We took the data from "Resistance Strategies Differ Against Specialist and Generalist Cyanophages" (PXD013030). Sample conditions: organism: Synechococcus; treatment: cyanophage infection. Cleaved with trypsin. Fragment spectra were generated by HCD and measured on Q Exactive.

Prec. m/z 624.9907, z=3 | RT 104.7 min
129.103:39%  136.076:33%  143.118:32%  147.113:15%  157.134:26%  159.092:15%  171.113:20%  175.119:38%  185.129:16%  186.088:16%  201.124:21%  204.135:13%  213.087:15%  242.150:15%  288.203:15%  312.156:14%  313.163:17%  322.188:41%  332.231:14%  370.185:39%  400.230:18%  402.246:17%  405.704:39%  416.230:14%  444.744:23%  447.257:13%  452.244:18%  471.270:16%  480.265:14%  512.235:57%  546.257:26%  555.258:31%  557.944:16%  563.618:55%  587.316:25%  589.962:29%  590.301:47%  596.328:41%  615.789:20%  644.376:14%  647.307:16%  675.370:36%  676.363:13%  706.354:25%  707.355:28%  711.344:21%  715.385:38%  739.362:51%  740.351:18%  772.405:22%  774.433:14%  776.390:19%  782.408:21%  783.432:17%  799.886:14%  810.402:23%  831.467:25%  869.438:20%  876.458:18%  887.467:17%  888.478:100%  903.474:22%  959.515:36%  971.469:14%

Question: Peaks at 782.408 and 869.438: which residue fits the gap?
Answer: Gap of 87.030 observed, consistent with residue mass 87.032 for serine (S).

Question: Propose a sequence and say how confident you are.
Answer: AIHLQQGQQSWGHGLGR [firm]

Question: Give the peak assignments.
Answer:
175.12,y1
402.25,y4
596.33,y6
782.41,y7
869.44,y8
776.39,y14 2+
563.62,y15 3+
185.13,b2
322.19,b3
647.31,y12-NH3 2+
711.34,y13-NH3 2+
157.13,a2
159.09,immonium W